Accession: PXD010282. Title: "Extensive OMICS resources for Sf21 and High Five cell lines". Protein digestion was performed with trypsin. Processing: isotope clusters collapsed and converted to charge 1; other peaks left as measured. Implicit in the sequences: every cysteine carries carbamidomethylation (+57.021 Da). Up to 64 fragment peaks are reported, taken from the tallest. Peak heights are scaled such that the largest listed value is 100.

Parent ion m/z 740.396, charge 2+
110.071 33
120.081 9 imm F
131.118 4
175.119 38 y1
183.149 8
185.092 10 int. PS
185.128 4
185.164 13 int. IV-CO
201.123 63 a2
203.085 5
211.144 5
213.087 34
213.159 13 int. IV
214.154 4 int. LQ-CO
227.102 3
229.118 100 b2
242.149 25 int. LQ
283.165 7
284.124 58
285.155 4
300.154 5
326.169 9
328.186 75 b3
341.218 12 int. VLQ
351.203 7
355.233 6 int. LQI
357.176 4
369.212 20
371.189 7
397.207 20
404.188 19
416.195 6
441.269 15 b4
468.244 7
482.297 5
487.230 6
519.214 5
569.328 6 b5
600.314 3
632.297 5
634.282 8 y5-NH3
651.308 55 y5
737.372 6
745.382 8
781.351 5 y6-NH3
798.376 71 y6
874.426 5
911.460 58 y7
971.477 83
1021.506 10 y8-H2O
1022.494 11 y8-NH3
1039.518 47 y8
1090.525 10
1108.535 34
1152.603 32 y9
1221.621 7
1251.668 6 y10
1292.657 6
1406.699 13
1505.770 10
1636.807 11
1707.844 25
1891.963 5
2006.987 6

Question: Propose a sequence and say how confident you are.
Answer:
1) DIVLQIFPSYER [confident]

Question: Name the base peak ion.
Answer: That peak, m/z 229.118, is b2: the first 2 residues (DI), charge 1+.

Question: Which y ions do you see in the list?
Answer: y1, y5, y6, y7, y8, y9 and y10.

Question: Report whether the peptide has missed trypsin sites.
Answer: None were missed.

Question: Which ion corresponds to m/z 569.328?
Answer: Ion: b5. m/z: 569.328. Corresponds to the first 5 residues (DIVLQ), charge 1+.